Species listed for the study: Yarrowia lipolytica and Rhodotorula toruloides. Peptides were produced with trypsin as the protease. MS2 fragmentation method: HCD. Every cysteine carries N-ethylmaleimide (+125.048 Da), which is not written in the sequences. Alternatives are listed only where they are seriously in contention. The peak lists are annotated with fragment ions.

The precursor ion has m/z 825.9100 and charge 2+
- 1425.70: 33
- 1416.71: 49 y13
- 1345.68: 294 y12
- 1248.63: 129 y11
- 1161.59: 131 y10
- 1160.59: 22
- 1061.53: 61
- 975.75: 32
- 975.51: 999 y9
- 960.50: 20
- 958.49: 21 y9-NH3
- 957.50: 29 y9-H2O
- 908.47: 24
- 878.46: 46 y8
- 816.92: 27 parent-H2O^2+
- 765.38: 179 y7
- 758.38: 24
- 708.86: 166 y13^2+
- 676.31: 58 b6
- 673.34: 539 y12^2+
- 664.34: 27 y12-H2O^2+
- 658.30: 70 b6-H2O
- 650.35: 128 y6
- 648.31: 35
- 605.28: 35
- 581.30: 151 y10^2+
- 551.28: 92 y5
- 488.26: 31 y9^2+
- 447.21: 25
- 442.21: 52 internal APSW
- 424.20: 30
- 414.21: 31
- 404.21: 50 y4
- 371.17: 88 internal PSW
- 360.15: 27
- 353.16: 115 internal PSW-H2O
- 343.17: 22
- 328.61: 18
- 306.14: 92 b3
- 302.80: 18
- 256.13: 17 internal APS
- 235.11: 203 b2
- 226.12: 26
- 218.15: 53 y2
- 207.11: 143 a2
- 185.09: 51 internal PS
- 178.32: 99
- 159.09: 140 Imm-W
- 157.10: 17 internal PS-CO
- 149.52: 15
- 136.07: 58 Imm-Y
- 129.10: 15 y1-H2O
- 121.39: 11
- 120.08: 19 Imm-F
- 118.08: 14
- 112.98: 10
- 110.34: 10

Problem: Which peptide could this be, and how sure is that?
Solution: AYAPSWPIDVFGEAK
Confidence: very high, 99%